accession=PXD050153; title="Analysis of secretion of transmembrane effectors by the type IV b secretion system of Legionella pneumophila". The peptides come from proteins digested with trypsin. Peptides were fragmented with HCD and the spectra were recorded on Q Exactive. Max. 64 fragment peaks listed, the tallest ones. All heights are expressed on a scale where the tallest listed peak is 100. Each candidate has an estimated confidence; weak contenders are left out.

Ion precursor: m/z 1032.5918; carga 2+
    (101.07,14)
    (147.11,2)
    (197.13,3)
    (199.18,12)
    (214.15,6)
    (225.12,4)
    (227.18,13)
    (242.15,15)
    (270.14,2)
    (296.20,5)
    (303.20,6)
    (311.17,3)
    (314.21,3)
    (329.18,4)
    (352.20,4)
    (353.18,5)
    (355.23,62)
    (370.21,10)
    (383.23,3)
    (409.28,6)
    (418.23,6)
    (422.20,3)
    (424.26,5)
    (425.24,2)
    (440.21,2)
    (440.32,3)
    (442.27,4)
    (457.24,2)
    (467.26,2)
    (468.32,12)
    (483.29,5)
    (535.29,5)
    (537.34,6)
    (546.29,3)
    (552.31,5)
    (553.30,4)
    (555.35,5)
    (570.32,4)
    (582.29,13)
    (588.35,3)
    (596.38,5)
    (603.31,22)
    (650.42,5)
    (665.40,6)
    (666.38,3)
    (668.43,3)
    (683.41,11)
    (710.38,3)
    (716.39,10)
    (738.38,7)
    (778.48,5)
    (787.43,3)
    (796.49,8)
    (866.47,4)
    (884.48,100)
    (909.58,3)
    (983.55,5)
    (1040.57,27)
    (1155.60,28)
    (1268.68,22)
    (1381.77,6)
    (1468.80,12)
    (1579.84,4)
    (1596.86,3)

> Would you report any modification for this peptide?
No, none.

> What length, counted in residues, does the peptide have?
Peptide length = 20 residues.

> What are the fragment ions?
101.07 [imm(Q)], 147.11 [y(1)], 197.13 [int VP], 199.18 [a(2)], 214.15 [int IQ-CO], 227.18 [b(2)], 242.15 [int IQ], 296.20 [int SLI-H2O], 303.20 [y(3)], 311.17 [int IQS-H2O], 314.21 [int SLI], 329.18 [int IQS], 355.23 [b(3)], 370.21 [int QIQ], 418.23 [y(4)], 440.32 [a(4)], 442.27 [int IQSL], 457.24 [int QIQS], 467.26 [int PALGQ], 468.32 [b(4)], 483.29 [int IQIQ], 546.29 [y(5)], 582.29 [int PALGQD], 596.38 [b(5)], 603.31 [y(6)], 665.40 [b(6)-H2O], 666.38 [b(6)-NH3], 683.41 [b(6)], 716.39 [y(7)], 778.48 [b(7)-H2O], 787.43 [y(8)], 796.49 [b(7)], 866.47 [y(9)-H2O], 884.48 [y(9)], 909.58 [b(8)], 983.55 [y(10)], 1040.57 [y(11)], 1155.60 [y(12)], 1268.68 [y(13)], 1381.77 [y(14)], 1468.80 [y(15)], 1579.84 [y(16)-NH3], 1596.86 [y(16)]

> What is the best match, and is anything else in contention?
LIQIQSLIDGVPALGQDGVK
Posterior probability: 99%

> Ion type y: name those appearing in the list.
y1, y3, y4, y5, y6, y7, y8, y9, y10, y11, y12, y13, y14, y15 and y16.

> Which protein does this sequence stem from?
Type IVB secretion system protein DotA (dotA, A0AAN5SZI3), residues 527 to 546.